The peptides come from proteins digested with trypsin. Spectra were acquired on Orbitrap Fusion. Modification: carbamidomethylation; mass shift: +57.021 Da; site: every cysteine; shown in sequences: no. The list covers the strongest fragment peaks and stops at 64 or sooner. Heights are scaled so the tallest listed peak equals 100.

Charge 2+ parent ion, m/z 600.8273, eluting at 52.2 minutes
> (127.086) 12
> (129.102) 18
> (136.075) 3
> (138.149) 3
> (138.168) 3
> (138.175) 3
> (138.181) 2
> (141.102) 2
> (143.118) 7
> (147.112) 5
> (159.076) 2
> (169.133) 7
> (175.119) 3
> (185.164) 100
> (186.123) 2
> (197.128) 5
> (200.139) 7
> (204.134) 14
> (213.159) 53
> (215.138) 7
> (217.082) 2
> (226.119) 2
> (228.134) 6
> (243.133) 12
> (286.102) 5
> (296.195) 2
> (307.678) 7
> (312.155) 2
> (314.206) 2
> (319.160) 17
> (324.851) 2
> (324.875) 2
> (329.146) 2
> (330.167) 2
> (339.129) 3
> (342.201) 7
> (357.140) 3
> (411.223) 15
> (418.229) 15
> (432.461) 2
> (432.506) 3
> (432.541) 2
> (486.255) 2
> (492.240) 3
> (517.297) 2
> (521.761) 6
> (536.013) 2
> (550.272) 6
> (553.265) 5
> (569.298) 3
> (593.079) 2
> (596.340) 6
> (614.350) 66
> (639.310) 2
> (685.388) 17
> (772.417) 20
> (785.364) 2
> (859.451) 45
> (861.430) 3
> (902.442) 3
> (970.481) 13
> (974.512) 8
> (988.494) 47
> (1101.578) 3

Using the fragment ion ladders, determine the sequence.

For precursor m/z 600.8273 and charge 2+: neutral mass 1199.640 Da.

Stepping through the y ions from the C-terminus, beginning from water plus a proton (19.018):
y1 147.112: +128.094 = K
y2 204.134: +57.022 = G
y3 319.160: +115.026 = D
y4 418.229: +99.069 = V
y5 517.297: +99.068 = V
y6 614.350: +97.053 = P
y7 685.388: +71.038 = A
y8 772.417: +87.029 = S
y9 859.451: +87.034 = S
y10 988.494: +129.043 = E
y11 1101.578: +113.084 = L/I
Remainder from the last y ion to MH+: 99.07 = V

b ladder, read from the N-terminal end, beginning with a proton (1.007):
b2 213.159: +212.152 = a mass that would fit L/I + V
b3 342.201: +129.042 = E

The peptide comes out as VLESSAPVVDGK, calculated mass 1199.640 Da. Telling L from I takes more than these masses.

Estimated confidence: very high, 99%
Ion assignments: 129.10 is y1-H2O, 147.11 is y1, 159.08 is int(SA), 169.13 is int(PV-CO), 185.16 is a2, 186.12 is y2-H2O, 197.13 is int(PV), 204.13 is y2, 213.16 is b2, 215.14 is int(LE-CO), 217.08 is int(ES), 243.13 is int(LE), 296.20 is int(PVV), 307.68 is y6²⁺, 312.16 is int(LES-H2O), 314.21 is a3, 319.16 is y3, 330.17 is int(LES), 342.20 is b3, 411.22 is b4-H2O, 418.23 is y4, 517.30 is y5, 569.30 is b6-H2O, 596.34 is y6-H2O, 614.35 is y6, 685.39 is y7, 772.42 is y8, 859.45 is y9, 970.48 is y10-H2O, 988.49 is y10, 1101.58 is y11